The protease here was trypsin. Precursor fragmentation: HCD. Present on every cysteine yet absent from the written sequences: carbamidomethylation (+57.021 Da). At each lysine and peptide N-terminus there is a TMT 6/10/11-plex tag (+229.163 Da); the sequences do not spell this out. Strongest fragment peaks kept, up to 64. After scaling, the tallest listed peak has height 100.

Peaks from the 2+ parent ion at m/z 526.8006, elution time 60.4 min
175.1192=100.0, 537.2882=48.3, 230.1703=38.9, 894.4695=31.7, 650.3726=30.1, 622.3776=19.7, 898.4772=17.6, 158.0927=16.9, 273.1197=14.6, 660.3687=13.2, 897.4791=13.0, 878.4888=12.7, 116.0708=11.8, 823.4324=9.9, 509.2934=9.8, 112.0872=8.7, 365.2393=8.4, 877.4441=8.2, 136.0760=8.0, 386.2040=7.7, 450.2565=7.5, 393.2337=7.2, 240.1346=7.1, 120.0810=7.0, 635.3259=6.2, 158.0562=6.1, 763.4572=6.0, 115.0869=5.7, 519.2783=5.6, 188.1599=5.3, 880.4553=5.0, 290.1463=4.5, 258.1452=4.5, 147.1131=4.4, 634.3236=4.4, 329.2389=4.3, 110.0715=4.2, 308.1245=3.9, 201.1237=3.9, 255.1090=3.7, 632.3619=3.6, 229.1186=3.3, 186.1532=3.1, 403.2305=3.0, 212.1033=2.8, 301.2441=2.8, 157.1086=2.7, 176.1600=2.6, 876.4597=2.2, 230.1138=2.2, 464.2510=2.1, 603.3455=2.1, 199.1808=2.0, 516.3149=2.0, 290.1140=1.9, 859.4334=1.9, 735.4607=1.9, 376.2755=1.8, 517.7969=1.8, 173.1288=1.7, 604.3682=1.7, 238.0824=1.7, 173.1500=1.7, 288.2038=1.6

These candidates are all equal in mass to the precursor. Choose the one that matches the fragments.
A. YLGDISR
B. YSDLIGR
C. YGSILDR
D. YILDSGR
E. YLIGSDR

C fits best. The matched b and y ions number 4 for A, 4 for B, 12 for C, 4 for D and 6 for E.

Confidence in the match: 99%
Annotation: 175.12 y1; 290.15 y2; 403.23 y3; 516.31 y4; 603.35 y5; 660.37 y6; 393.23 b1; 450.26 b2; 537.29 b3; 650.37 b4; 763.46 b5; 878.49 b6; 157.11 y1-H2O; 158.09 y1-NH3; 273.12 y2-NH3; 386.20 y3-NH3; 519.28 b3-H2O; 632.36 b4-H2O; 365.24 a1; 509.29 a3; 622.38 a4; 735.46 a5; 517.80 precursor-H2O(2+); 173.13 internal SI-CO; 201.12 internal SI; 229.12 internal LD; 240.13 internal GSI-H2O; 258.15 internal GSI; 112.09 imm(R-NH3); 136.08 imm(Y); 230.17 cleaved tag